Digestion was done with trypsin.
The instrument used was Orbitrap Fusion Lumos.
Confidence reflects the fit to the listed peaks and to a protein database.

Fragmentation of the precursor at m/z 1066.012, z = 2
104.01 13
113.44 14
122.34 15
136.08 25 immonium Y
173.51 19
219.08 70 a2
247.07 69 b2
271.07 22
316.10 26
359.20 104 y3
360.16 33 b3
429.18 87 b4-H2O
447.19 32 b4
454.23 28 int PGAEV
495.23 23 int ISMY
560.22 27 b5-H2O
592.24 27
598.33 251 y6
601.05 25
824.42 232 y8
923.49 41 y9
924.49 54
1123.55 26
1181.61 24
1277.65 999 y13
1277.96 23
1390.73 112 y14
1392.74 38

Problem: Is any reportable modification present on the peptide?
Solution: Modifications to report: none.

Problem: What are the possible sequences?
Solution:
- DMISMYLPGAEVPEPAAPSR (99%)